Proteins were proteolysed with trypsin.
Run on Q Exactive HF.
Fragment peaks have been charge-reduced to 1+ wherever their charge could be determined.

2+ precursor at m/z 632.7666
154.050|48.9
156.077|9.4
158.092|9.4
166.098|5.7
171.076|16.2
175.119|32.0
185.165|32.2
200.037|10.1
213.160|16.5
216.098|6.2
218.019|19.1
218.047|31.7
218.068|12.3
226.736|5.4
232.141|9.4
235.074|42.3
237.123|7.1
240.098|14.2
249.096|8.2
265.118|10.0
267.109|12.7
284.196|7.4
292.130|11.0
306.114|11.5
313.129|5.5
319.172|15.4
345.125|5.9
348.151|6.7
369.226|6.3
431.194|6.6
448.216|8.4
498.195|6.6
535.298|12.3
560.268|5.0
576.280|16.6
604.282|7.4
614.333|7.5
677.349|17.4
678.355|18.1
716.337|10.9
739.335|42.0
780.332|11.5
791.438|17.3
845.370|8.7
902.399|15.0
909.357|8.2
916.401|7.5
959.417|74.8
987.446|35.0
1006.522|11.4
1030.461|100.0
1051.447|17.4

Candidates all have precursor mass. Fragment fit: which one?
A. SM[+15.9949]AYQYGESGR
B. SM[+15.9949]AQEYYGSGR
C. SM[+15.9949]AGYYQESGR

C, peptide SM[+15.9949]AGYYQESGR.

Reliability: 99%
Peak assignments:
ion	m/z
y9	1030.46
y8	959.42
b2	235.07
y6	739.34
y1	175.12
y5	576.28
b2-CH4SO	171.08
y3	319.17
y7	902.40
b3	306.11
internal YQ	292.13
y2	232.14
y1-NH3	158.09
y4	448.22
y4-NH3	431.19
b4-H2O	345.13